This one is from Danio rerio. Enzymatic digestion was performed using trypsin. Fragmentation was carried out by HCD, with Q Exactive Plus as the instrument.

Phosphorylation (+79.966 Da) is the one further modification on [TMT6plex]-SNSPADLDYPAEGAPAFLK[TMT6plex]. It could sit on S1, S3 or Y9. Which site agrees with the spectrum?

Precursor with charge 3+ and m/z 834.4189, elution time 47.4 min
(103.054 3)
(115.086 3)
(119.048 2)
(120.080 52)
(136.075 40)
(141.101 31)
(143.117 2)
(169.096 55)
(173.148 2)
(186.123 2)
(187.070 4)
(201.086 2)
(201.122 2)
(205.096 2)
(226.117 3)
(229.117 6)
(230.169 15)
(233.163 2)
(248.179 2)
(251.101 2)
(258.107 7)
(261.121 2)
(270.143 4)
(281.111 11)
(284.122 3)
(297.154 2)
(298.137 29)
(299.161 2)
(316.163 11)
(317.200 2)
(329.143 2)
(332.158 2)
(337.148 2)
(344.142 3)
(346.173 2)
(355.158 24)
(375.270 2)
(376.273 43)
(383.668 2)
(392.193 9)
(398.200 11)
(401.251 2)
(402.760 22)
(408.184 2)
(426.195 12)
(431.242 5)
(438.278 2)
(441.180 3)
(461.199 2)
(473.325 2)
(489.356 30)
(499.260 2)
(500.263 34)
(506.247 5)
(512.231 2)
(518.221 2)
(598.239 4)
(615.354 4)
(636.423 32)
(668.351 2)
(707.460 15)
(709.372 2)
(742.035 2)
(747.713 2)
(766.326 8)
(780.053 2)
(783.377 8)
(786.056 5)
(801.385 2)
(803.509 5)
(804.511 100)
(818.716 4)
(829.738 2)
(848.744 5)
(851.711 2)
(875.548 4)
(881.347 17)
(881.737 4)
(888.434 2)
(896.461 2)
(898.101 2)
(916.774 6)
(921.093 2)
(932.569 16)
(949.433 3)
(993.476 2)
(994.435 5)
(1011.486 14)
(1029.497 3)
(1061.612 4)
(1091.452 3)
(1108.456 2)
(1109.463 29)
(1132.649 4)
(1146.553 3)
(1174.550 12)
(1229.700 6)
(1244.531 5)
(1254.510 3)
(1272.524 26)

The modified site is S3, giving [TMT6plex]-SNS[Phospho]PADLDYPAEGAPAFLK[TMT6plex]. A modification at S3 accounts for b1 at 317.200 and b2 at 431.242, whereas one at S1 does not. The assignment to S3 agrees with b5 at 766.326, b6 at 881.347 and b8 at 1109.463, while the assignment to Y9 does not.

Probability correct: 0.99
Assigned peaks:
ion	m/z
y5	804.511
internal PA	169.096
immonium F	120.080
y1	376.273
immonium Y	136.075
b3-H3PO4	500.263
y3	636.423
internal PA-CO	141.101
y2	489.356
internal PAE	298.137
b8	1109.463
b9	1272.524
internal PAEG	355.158
y5^2	402.760
b6	881.347
y7	932.569
tag ion	230.169
y4	707.460
b8-H3PO4	1011.486
internal PAEGA	426.195
b9-H3PO4	1174.550
internal PAF	316.163
b6-H3PO4	783.377
b5	766.326
internal AEG	258.107
y10	1229.700
internal DL	229.117
a9	1244.531
b7	994.435
b2	431.242
y6	875.548
internal AD	187.070
y8	1061.612
b3	598.239
y10^2	615.354
y9	1132.649
internal DLD	344.142
internal GAP	226.117
b9-H2O	1254.510
internal PAD	284.122
b8-H2O	1091.452
b5-H3PO4	668.351
internal DL-CO	201.122
b1	317.200
internal GAPA	297.154
internal YPA	332.158
internal YP	261.121
internal YPAE	461.199
internal AE	201.086
internal PADLD	512.231
b7-H3PO4	896.461
internal AEGA	329.143
y6^2	438.278